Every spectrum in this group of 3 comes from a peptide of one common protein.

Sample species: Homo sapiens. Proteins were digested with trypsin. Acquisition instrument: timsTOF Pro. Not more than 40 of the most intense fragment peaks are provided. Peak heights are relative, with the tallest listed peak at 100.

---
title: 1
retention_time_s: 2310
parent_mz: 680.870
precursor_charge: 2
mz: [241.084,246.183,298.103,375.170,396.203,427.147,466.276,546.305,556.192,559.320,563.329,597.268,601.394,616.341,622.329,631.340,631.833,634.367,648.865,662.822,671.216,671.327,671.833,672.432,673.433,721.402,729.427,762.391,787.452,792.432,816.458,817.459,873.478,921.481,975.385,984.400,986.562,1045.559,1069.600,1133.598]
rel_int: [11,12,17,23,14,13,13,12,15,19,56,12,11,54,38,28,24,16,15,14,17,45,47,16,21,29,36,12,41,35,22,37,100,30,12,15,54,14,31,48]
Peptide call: VQM(ox)LGSLGGQINK (prob. 99%)
Peak annotations: {"b3": 375.170, "y5": 559.320, "y6": 616.341, "y12-H2O++": 622.329, "precursor-CH4SO++": 648.865, "y7": 729.427, "y8": 816.458, "y9": 873.478, "y10": 986.562, "y11-CH4SO": 1069.600, "y11": 1133.598}

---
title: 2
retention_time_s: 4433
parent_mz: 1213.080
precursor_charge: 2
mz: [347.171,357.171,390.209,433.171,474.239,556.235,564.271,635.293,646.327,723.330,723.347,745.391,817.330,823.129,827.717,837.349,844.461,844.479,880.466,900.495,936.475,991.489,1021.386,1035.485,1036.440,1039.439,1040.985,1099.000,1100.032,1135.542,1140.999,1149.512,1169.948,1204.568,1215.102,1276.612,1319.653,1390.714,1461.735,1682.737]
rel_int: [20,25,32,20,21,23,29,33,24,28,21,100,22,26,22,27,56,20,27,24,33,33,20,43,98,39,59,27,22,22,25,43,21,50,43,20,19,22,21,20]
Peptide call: VEQLFQVM(ox)N(deam)GILAQDSAC(pam)SQR (prob. 98%)
Peak annotations: {"b3": 357.171, "y3": 390.209, "internal M(ox)N(deam)GI": 433.171, "y5": 635.293, "b6": 745.391, "y7": 837.349, "b7": 844.461, "b8": 991.489, "y9": 1036.440, "y19++": 1099.000, "y10": 1149.512, "precursor-NH3++": 1204.568, "b11": 1276.612, "y12": 1319.653}

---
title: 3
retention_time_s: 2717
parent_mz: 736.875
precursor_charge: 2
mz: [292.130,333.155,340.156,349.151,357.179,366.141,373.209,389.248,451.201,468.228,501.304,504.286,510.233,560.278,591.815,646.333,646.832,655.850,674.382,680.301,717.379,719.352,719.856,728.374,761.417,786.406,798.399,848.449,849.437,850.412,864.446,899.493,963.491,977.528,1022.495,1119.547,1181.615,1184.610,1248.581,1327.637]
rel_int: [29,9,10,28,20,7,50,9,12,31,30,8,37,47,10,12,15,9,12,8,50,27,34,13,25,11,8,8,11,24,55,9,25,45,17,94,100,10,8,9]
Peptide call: YQGFLFSEKPEK (prob. 99%)
Peak annotations: {"b2": 292.130, "internal QGF": 333.155, "b3": 349.151, "y3": 373.209, "y4": 501.304, "y11-H2O++": 646.333, "y11-NH3++": 646.832, "y6": 717.379, "y7": 864.446, "y8": 977.528, "y10": 1181.615}

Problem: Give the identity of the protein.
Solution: DNA-dependent protein kinase catalytic subunit (PRKDC, P78527).